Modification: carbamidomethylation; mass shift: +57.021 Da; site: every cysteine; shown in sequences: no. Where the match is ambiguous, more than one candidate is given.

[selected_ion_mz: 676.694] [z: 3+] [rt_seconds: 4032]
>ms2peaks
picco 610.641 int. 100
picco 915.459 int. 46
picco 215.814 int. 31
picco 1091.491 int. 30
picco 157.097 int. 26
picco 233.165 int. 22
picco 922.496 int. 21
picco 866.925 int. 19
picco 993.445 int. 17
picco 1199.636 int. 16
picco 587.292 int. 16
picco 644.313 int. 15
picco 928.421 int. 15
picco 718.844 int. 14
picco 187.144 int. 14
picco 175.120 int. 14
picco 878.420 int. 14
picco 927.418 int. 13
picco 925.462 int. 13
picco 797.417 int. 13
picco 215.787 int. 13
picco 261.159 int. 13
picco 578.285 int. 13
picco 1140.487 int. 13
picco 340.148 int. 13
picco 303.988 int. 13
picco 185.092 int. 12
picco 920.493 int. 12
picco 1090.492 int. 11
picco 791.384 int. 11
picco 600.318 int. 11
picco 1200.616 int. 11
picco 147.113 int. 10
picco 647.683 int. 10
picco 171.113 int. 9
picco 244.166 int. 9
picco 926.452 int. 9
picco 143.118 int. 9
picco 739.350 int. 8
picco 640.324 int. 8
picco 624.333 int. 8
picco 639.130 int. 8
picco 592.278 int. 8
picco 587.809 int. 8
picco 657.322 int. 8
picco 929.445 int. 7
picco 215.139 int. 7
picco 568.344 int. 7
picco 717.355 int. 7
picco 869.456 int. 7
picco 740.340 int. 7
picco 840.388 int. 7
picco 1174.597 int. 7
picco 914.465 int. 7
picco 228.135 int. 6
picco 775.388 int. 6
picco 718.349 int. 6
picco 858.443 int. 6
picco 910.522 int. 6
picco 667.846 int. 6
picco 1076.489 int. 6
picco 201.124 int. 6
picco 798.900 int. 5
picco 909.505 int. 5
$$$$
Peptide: SPPSVTLFPPSKEELSANK
Estimated confidence: tentative
Measured neutral mass: 2027.060 Da
Fragment matches: 147.11 is y1, 261.16 is y2, 1199.64 is y11, 600.32 is y11(2+), 922.50 is y17(2+), 647.68 is y18(3+), 185.09 is b2, 157.10 is a2

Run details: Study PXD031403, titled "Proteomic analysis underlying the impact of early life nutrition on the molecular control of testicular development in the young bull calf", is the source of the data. The biological source of the sample is Bos taurus. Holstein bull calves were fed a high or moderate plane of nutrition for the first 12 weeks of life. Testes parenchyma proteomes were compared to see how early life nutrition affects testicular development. Experimental condition: material: testes parenchyma. enzyme=trypsin. Spectra from Q Exactive, fragmentation method HCD.